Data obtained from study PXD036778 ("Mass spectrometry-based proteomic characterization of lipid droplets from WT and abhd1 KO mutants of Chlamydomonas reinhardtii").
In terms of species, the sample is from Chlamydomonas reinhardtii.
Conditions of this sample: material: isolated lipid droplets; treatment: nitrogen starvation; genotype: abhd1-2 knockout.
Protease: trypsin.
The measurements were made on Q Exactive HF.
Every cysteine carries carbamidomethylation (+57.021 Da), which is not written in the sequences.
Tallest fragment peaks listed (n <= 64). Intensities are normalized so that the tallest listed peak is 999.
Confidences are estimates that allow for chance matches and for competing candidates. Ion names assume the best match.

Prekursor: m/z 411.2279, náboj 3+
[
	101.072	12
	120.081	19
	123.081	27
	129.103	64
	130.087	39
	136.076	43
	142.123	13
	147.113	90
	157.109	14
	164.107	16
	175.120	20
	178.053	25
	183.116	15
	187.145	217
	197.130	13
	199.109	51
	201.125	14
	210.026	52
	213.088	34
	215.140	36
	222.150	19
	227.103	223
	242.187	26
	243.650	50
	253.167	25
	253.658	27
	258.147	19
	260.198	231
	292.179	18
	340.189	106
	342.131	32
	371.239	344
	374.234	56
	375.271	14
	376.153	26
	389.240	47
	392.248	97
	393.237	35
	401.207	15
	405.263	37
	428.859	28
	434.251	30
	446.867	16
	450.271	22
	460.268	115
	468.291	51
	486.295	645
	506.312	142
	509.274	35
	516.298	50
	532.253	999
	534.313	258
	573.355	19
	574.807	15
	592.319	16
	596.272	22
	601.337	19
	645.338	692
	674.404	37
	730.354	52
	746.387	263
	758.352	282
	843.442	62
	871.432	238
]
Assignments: 147.113 y1 +K | 260.198 y2 +I | 389.240 y3 +E | 486.295 y4 +P | 243.650 y4++ | 509.274 y8++ | 215.140 b2 +TI | 371.239 b3 +R | 746.387 b6 +YPD | 843.442 b7 +P | 129.103 y1-H2O | 130.087 y1-NH3 | 242.187 y2-H2O | 197.130 b2-H2O | 516.298 b4-H2O | 187.145 a2 | 340.189 internal PEI | 342.131 internal DPE | 376.153 internal YPD | 532.253 internal RYPD | 136.076 immonium Y
Proposed sequence: TIRYPDPEIK - 99%
Mass error: +0.8 ppm
Share of listed intensity explained: 54%
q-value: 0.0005
Measured neutral mass: 1230.662 Da